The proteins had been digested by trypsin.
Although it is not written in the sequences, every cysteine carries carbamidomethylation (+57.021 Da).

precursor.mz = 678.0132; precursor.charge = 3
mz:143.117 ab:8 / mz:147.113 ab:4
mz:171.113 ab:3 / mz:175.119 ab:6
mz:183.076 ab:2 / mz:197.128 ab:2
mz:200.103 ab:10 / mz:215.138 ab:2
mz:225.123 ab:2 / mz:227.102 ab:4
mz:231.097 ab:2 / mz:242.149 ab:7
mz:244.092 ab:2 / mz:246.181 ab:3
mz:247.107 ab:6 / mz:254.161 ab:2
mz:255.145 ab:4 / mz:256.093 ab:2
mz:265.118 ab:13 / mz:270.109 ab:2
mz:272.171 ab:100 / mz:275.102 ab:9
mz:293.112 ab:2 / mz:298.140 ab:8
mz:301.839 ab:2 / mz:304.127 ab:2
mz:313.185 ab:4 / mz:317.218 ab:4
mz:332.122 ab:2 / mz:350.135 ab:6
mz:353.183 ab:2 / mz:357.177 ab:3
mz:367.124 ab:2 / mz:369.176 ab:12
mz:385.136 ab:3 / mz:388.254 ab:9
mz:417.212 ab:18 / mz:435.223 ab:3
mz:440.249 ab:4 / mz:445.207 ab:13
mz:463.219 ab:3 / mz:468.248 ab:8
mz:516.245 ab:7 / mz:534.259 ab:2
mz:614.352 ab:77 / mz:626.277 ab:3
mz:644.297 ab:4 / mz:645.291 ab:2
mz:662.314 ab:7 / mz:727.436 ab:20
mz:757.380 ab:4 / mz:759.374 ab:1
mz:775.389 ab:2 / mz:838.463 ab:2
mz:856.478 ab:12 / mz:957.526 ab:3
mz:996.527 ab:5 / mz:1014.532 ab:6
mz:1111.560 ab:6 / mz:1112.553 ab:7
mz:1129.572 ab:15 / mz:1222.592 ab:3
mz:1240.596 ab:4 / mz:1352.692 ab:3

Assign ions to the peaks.
147.113 y1, 246.181 y2, 317.218 y3, 388.254 y4, 614.352 y6, 727.436 y7, 856.478 y8, 957.526 y9, 1129.572 y11, 293.112 b2, 350.135 b3, 463.219 b4, 534.259 b5, 662.314 b6, 838.463 y8-H2O, 996.527 y10-H2O, 1111.560 y11-H2O, 1112.553 y11-NH3, 1240.596 y12-NH3, 275.102 b2-H2O, 332.122 b3-H2O, 445.207 b4-H2O, 516.245 b5-H2O, 645.291 b6-NH3, 265.118 a2, 435.223 a4, 143.117 int(GI-CO), 171.113 int(GI), 200.103 int(AQ), 227.102 int(PE), 231.097 int(TE), 242.149 int(QL), 244.092 int(QD), 298.140 int(PEA), 313.185 int(IAQ), 357.177 int(LQD), 369.176 int(PEAA), 468.248 int(PEAAV)

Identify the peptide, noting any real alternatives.
1) EYGIAQLQDGTELPEAAVK - 99%

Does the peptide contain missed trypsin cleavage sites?
No, none.